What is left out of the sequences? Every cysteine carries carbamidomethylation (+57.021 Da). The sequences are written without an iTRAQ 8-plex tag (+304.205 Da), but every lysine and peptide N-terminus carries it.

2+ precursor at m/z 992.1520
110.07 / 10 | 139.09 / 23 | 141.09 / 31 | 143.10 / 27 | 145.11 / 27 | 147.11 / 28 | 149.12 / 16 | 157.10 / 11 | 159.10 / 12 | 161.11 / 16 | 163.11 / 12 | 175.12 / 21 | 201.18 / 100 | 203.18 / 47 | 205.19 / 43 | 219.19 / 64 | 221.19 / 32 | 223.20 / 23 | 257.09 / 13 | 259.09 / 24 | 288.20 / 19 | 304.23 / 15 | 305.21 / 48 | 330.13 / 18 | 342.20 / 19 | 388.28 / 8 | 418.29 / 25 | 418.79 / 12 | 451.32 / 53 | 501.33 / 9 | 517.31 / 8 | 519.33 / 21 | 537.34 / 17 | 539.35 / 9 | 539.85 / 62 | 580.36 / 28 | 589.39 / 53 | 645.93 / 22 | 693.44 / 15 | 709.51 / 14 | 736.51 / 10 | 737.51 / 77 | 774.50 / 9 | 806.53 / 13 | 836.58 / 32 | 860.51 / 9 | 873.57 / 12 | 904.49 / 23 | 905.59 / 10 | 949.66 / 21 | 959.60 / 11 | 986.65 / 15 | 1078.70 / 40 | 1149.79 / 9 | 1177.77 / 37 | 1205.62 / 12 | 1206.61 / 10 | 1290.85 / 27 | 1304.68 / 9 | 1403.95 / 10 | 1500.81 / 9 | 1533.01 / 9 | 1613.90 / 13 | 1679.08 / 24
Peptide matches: {"KVLEVLIEK": "99%"}
PTMs: only the fixed ones
Precursor mass error: -0.7 ppm
Cleavages seen: 8 of 8
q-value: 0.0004
Protein match: J domain-containing protein (PTTT1_LOCUS18631, A0A8J9SKD5)
Protein's organism: Phaeodactylum tricornutum
Observed mass: 1982.289 Da
What each peak is:
305.21 → intact tag
342.20 → int(VLE)
451.32 → y1
539.85 → b4(2+)
580.36 → y2
589.39 → b5(2+)
645.93 → b6(2+)
693.44 → y3
709.51 → a1
737.51 → b1
806.53 → y4
836.58 → b2
905.59 → y5
949.66 → b3
1078.70 → b4
1177.77 → b5
1290.85 → b6
1403.95 → b7

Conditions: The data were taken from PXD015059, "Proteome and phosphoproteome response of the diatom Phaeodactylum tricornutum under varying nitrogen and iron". organism=Phaeodactylum tricornutum. Sample conditions: material: cells. Digest: trypsin. Data were collected on LTQ Orbitrap Velos.